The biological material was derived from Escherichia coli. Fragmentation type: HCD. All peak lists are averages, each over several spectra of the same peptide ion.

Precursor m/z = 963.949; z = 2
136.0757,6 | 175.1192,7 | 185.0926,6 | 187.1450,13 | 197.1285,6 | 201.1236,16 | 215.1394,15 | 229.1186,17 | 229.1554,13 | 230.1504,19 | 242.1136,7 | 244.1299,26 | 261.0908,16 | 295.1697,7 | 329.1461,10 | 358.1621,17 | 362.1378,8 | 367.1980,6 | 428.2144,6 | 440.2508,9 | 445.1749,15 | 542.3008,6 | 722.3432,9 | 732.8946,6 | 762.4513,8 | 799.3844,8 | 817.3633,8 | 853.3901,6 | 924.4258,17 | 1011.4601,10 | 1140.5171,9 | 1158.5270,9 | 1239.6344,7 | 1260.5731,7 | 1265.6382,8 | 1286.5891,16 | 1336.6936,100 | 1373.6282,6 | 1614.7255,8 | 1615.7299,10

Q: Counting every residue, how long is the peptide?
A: Residue count: 18.

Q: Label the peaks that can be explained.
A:
* 295.17 = y2+ +IY
* 229.12 = b2+ +DL
* 358.16 = b3+ +E
* 722.34 = b7+
* 853.39 = b8+ +M
* 924.43 = b9+ +A
* 1011.46 = b10+ +S
* 1158.53 = b11+ +F
* 1286.59 = b12+ +Q
* 1373.63 = b13+ +S
* 1140.52 = b11-H2O+
* 1614.73 = b16-H2O+
* 201.12 = a2+
* 136.08 = Imm-Y
* 1615.73 = b16-H2O+ 13C

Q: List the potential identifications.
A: DLELGGHMASFQSSATIY (prob. 99%)

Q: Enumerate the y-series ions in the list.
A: y2.

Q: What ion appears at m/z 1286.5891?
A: The ion at m/z 1286.5891 is b12+, corresponding to the first 12 residues (DLELGGHMASFQ), charge 1+.